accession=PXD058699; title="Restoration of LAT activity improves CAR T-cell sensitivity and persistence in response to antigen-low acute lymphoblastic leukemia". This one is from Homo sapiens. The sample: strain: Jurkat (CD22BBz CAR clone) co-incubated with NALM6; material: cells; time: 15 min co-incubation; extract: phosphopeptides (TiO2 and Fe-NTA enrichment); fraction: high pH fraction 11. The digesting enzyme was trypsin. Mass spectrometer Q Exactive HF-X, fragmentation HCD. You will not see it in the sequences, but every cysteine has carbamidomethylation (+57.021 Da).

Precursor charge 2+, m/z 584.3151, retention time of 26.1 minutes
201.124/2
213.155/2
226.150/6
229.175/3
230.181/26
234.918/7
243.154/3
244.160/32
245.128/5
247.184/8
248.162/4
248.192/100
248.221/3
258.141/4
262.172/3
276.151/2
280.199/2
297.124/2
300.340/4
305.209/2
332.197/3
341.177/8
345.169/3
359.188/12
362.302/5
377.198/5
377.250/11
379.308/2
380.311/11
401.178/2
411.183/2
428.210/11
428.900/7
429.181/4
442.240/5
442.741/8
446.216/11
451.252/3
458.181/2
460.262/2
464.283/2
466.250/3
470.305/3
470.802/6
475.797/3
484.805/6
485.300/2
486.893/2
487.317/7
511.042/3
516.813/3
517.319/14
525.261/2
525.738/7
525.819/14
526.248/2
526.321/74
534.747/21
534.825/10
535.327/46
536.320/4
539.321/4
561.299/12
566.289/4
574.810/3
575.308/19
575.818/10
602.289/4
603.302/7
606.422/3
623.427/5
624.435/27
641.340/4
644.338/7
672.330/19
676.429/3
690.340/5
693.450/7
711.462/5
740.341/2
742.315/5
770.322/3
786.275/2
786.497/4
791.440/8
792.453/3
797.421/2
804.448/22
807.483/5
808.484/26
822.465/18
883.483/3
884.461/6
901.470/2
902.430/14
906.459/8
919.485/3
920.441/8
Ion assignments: 248.192 is y2; 380.311 is y3; 624.435 is y5; 791.440 is y6; 906.459 is y7; 262.172 is b2; 377.198 is b3; 920.441 is b7; 230.181 is y2-H2O; 362.302 is y3-H2O; 693.450 is y6-H3PO4; 808.484 is y7-H3PO4; 470.802 is y8-H3PO4²⁺; 244.160 is b2-H2O; 359.188 is b3-H2O; 446.216 is b4-H3PO4; 690.340 is b6-H3PO4; 822.465 is b7-H3PO4; 902.430 is b7-H2O; 460.262 is b8-H3PO4²⁺; 535.327 is parent-H3PO4²⁺; 575.308 is parent-H2O²⁺; 245.128 is internal-PF; 280.199 is internal-FK(+4); 377.250 is internal-PFK(+4)
Rank 1: EK(+4)DS(ph)PFK(+4)PK(+4), probability 0.99
Formula: C49H67[2H]12N12O18P; Calculated monoisotopic mass: 1166.6126 Da; Explained intensity: 48%; Bond coverage: 5 of 8; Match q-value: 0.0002; Source protein: Retinoblastoma-binding protein 5 (RBBP5, Q15291); Protein's organism: Homo sapiens